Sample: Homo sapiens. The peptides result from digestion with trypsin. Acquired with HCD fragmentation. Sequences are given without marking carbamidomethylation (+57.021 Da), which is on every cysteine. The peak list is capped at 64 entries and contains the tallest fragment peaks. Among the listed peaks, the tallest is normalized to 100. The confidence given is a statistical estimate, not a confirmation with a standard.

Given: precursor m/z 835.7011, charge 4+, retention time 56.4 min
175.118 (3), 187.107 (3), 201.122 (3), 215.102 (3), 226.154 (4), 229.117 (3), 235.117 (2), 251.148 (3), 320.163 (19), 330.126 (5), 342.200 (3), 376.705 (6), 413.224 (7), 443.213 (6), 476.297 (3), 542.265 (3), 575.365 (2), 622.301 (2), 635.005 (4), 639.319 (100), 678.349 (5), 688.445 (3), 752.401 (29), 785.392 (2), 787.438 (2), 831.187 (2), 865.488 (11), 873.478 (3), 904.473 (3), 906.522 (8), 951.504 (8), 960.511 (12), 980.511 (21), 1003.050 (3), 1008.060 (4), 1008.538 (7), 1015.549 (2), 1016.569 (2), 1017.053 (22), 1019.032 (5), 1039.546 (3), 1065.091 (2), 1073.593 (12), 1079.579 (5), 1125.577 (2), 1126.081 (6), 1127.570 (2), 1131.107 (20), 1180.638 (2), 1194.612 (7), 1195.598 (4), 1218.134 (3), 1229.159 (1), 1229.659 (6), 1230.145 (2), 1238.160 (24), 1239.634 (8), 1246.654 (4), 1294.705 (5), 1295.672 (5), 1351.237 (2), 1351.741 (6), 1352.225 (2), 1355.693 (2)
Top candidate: KPHIVISMPQDFRPVSSIIDVDILPETHR (prob. 99%)
PTMs: none
Calculated mass: 3338.7809 Da
Mass error: -1.7 ppm
Intensity explained: 82%
Bond coverage: 18 of 28
Order not shown by the fragments: K1-P2, H3-I4, S7-M8, P9-D11, F12-V15, T27-H28
Explained peaks: y5 = 639.32, y6 = 752.40, b22^2 = 1238.16, b18^2 = 1017.05, y8 = 980.51, b20^2 = 1131.11, y5^2 = 320.16, b17^2 = 960.51, b19^2 = 1073.59, y7 = 865.49, b8 = 906.52, b17-H2O^2 = 951.50, b18-NH3^2 = 1008.54, y10 = 1194.61, y3 = 413.22, int. IDVD = 443.21, y6^2 = 376.71, b23^2 = 1294.71, y9 = 1079.58, int. DVD = 330.13, b11 = 1246.65, b2 = 226.15, int. ID = 229.12, int. DV = 215.10, b15^2 = 873.48, y4 = 542.27, y1 = 175.12, int. IS = 201.12, b4 = 476.30, int. VS = 187.11, int. IID = 342.20, int. HI = 251.15, b6 = 688.45, b21^3 = 787.44, b5 = 575.37, b21^2 = 1180.64, int. PH = 235.12, b19-NH3^2 = 1065.09, precursor-H2O^4 = 831.19, b24^2 = 1351.24, b22-H2O^2 = 1229.16